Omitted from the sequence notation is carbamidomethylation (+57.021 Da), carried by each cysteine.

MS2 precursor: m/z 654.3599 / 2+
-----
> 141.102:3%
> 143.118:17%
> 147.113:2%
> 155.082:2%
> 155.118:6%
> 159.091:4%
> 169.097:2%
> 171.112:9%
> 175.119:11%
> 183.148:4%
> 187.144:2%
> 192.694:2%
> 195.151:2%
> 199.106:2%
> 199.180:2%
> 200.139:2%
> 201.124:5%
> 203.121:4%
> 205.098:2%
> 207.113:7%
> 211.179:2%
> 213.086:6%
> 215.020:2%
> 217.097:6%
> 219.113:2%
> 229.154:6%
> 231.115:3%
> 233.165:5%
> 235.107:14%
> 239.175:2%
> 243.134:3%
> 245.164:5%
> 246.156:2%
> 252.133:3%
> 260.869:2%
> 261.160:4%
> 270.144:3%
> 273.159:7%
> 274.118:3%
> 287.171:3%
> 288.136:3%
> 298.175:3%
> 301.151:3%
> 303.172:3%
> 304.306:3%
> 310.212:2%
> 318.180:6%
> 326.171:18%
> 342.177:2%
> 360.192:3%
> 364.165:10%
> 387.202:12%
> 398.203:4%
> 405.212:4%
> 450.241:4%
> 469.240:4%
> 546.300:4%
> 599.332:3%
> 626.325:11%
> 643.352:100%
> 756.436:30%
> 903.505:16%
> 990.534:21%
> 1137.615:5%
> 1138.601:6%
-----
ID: GIFSFLPATQAR, secure
PTMs: none
Formula: C61H94N16O16
Matched intensity: 67%
Bonds covered: 8 of 11
Organism: Madurella mycetomatis
Stretches of unproven order: G1-I2, A8-Q10
Peak annotations:
141.10	int PA-CO
143.12	a2+
169.10	int PA
171.11	b2+
175.12	y1+
207.11	int FS-CO
217.10	int FS-H2O
233.17	int IF-CO
235.11	int FS
246.16	y2+
252.13	int PAT-H2O
261.16	int IF
270.14	int PAT
301.15	int ATQ
318.18	b3+
387.20	b4-H2O+
398.20	int PATQ
405.21	b4+
469.24	int PATQA
546.30	y5+
626.33	y6-NH3+
643.35	y6+
756.44	y7+
903.51	y8+
990.53	y9+
1137.62	y10+

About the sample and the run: Sample species: Madurella mycetomatis. Sample details: strain: MM55; material: mycelia; treatment: iron limitation; time: 7 days; medium: iron-deplete yeast nitrogen base with glucose and glutamine, pH 6.5; extract: SDS lysate, FASP tryptic digest. Proteins were cut into peptides with trypsin. Instrument = Q Exactive; fragmentation = HCD.